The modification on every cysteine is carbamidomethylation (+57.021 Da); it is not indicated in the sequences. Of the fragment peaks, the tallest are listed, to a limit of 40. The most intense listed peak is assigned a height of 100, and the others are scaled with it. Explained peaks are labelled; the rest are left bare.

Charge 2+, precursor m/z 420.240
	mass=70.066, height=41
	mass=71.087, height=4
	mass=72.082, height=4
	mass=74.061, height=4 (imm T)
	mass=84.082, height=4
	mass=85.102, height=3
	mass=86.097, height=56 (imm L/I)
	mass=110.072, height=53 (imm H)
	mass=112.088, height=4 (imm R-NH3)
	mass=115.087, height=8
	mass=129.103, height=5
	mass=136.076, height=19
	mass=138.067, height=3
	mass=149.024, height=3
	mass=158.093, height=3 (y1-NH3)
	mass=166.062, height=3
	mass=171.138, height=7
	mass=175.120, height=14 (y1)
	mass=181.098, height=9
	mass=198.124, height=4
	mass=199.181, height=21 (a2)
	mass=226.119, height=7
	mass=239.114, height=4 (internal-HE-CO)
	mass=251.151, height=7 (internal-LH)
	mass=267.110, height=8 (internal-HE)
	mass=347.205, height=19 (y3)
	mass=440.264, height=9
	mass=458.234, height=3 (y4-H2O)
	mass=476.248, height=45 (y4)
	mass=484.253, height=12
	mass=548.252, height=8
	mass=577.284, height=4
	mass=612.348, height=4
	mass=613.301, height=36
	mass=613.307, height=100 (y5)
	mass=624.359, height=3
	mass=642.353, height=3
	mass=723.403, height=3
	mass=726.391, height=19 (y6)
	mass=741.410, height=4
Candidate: LLHEATR [99%]
PTMs: none | Molecular formula: C36H62N12O11 | Calculated mass: 838.4661 Da | Intensity explained: 63% | Protein: Tyrocidine synthase 3 (tycC3, A0ABY3YY77) | Position in protein: 1101-1107 | Species: Streptomyces rimosus | Precursor neutral mass: 838.465 Da

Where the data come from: The sample under study is from Streptomyces rimosus subsp. rimosus. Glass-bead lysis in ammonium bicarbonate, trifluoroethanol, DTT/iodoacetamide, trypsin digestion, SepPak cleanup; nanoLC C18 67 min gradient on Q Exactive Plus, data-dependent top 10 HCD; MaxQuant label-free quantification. Recorded for this sample: material: cells. Digestion: trypsin. Peaks come from MaxQuant's processed lists, in which most multiply charged fragments are given as 1+.